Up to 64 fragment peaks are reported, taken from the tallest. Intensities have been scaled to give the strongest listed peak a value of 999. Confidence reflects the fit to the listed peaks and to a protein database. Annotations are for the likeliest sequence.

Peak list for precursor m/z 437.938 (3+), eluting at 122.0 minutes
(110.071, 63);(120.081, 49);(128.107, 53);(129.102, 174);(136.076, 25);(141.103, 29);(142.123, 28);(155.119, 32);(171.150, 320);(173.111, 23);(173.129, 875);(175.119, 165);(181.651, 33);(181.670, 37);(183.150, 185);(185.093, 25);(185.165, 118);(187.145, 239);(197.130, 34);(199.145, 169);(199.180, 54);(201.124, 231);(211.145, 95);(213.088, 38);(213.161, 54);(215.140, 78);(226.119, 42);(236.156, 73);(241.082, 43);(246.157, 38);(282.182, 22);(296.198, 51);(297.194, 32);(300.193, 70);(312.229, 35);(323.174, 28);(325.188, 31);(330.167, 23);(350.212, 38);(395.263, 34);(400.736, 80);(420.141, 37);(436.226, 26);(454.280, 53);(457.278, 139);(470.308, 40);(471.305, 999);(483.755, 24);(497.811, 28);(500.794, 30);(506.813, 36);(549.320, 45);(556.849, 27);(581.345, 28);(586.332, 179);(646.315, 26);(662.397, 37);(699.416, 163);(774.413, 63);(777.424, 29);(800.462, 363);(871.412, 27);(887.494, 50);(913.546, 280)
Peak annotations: 175.119 -> y1 +R | 471.305 -> y4 +PAK | 236.156 -> y4^2+ | 586.332 -> y5 +D | 699.416 -> y6 +I | 350.212 -> y6^2+ | 800.462 -> y7 +T | 400.736 -> y7^2+ | 913.546 -> y8 +L | 457.278 -> y8^2+ | 506.813 -> y9^2+ +V | 201.124 -> b2 +TV | 300.193 -> b3 +V | 454.280 -> y4-NH3 | 497.811 -> y9-H2O^2+ | 282.182 -> b3-H2O | 173.129 -> a2 | 171.150 -> internal VV-CO | 185.093 -> internal DP-CO | 185.165 -> internal VL-CO | 187.145 -> internal LT-CO | 197.130 -> internal LT-H2O | 199.145 -> internal VV | 213.088 -> internal DP | 213.161 -> internal VL | 215.140 -> internal LT | 297.194 -> internal PAK | 312.229 -> internal VVL | 330.167 -> internal TID
Likeliest peptide: TVVVLTIDPAKR
Certainty: 99%
Formula: C59H106N16O17
Theoretical neutral mass: 1310.7922 Da
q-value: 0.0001
Taxon: Mycobacterium tuberculosis
Order not shown by the fragments: T1-V2, P9-K11

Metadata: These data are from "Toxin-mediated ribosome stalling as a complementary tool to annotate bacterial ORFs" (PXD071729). Species sampled: Mycobacterium tuberculosis H37Rv. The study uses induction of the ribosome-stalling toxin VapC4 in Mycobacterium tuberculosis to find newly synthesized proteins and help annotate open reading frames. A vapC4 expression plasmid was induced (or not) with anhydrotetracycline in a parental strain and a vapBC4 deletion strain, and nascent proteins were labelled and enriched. Cultures induced with anhydrotetracycline 36 h, labelled with azidohomoalanine 12 h; newly synthesized proteins captured on alkyne click-chemistry resin, on-column trypsin digestion; label-free LC-MS/MS on Orbitrap Eclipse. Proteolysis: trypsin. Acquired on Orbitrap Eclipse.